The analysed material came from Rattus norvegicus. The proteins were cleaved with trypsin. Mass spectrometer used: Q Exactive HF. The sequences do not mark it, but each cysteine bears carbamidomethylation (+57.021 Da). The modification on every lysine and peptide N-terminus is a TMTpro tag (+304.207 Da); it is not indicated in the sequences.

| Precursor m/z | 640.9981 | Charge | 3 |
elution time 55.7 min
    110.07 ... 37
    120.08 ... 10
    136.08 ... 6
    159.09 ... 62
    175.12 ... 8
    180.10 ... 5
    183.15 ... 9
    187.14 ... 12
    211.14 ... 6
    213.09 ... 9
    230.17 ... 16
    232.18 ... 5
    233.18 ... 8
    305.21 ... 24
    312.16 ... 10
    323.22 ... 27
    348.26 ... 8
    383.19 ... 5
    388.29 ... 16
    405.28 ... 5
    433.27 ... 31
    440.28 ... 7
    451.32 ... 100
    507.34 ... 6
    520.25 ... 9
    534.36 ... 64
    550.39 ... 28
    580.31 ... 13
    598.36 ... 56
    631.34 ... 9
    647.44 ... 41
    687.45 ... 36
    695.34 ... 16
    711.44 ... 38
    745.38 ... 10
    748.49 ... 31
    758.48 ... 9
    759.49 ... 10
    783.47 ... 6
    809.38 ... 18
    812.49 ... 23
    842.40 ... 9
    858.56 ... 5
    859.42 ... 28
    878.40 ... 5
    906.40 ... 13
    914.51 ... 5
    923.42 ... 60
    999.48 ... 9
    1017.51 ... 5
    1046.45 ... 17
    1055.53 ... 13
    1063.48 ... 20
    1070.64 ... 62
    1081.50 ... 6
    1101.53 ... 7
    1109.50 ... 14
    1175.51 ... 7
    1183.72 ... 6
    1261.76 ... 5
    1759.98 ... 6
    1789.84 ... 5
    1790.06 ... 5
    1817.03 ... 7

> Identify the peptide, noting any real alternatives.
QM[+15.9949]DNNWTLM[+15.9949]K, secure, 99%

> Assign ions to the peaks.
| m/z | ion |
|---|---|
| 451.32 | y1 |
| 534.36 | y2-CH4SO |
| 159.09 | immonium W |
| 923.42 | b5 |
| 598.36 | y2 |
| 647.44 | y3-CH4SO |
| 711.44 | y3 |
| 748.49 | y4-CH4SO |
| 433.27 | b1 |
| 859.42 | b5-CH4SO |
| 305.21 | cleaved tag |
| 812.49 | y4 |
| 809.38 | b4 |
| 695.34 | b3 |
| 1109.50 | b6 |
| 906.40 | b5-NH3 |
| 580.31 | b2 |
| 745.38 | b4-CH4SO |
| 631.34 | b3-CH4SO |
| 405.28 | a1 |